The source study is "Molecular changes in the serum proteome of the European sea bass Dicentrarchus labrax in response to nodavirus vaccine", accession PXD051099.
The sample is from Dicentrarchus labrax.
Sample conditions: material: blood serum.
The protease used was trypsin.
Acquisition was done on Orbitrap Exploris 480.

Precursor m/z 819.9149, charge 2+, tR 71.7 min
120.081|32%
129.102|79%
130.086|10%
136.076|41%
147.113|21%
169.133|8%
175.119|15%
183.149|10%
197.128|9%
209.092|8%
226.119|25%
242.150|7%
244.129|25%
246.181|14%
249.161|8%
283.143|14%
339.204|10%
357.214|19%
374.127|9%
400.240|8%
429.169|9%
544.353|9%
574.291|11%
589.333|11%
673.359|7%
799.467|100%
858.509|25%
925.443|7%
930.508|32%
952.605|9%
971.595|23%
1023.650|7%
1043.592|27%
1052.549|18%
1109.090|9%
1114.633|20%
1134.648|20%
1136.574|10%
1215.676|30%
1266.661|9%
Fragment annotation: 147.113 [y1] | 246.181 [y2] | 544.353 [y5] | 858.509 [y8] | 971.595 [y9] | 1134.648 [y10] | 374.127 [b4] | 129.102 [y1-H2O] | 130.086 [y1-NH3] | 136.076 [Imm-Y]
Proposed sequence: GSNDMYLSQVAQVVK, secure
Modifications: none
Elemental formula: C70H115N19O24S
Precursor error: +4.2 ppm
Explained intensity: 33%
Bond coverage: 7 of 14
Species: Dicentrarchus labrax
Precursor neutral mass: 1637.815 Da